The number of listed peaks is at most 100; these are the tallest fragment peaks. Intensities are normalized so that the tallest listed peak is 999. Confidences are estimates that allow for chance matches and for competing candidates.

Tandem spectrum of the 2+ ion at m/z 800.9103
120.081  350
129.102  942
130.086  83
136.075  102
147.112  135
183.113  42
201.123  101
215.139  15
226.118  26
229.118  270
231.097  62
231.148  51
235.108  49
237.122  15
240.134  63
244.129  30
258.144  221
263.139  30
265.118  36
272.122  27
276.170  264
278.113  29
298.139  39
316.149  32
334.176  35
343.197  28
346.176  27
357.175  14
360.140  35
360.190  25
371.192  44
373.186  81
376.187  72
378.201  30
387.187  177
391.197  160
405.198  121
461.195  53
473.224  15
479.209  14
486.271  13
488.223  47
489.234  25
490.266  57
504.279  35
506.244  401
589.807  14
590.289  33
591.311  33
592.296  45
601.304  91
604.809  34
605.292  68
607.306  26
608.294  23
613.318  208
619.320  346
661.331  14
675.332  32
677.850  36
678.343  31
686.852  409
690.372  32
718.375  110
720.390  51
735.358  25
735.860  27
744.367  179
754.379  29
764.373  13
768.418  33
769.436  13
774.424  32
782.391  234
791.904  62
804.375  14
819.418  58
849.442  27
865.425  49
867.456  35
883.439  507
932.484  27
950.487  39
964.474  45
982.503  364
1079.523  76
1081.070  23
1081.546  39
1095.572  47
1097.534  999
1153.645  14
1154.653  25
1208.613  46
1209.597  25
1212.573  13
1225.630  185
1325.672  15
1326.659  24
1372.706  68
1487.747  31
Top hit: IDFKDVTYLTEEK
Certainty: firm, 99%
Next best: none found
PTMs: none | Theoretical neutral mass: 1599.8032 Da | Mass error: +1.8 ppm | Share of listed intensity explained: 77% | Bond coverage: 10 of 12 | Organism: Homo sapiens | Order not shown by the fragments: D5-V6, Y8-L9
Peak labels: 147.11 (y1), 405.20 (y3), 506.24 (y4), 782.39 (y6), 883.44 (y7), 1097.53 (y9), 1225.63 (y10), 613.32 (y10(2+)), 1372.71 (y11), 686.85 (y11(2+)), 744.37 (y12(2+)), 229.12 (b2), 376.19 (b3), 504.28 (b4), 718.38 (b6), 819.42 (b7), 1095.57 (b9), 1325.67 (b11), 129.10 (y1-H2O), 130.09 (y1-NH3), 258.14 (y2-H2O), 387.19 (y3-H2O), 865.43 (y7-H2O), 1079.52 (y9-H2O), 1208.61 (y10-NH3), 604.81 (y10-NH3(2+)), 677.85 (y11-H2O(2+)), 678.34 (y11-NH3(2+)), 735.36 (y12-H2O(2+)), 735.86 (y12-NH3(2+)), 486.27 (b4-H2O), 964.47 (b8-H2O), 589.81 (b10-H2O(2+)), 201.12 (a2), 791.90 (precursor-H2O(2+)), 215.14 (int(LT)), 231.10 (int(TE)), 237.12 (int(TY-CO)), 244.13 (int(KD)), 265.12 (int(TY)), 276.17 (int(FK)), 298.14 (int(DVT-H2O)), 316.15 (int(DVT)), 343.20 (int(KDV)), 360.14 (int(TEE)), 360.19 (int(TYL-H2O)), 378.20 (int(TYL)), 391.20 (int(DFK)), 473.22 (int(LTEE)), 479.21 (int(DVTY)), 490.27 (int(FKDV)), 120.08 (immonium F), 136.08 (immonium Y)

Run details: Derived from Homo sapiens. Proteolysis: trypsin. Fragmentation mode: HCD.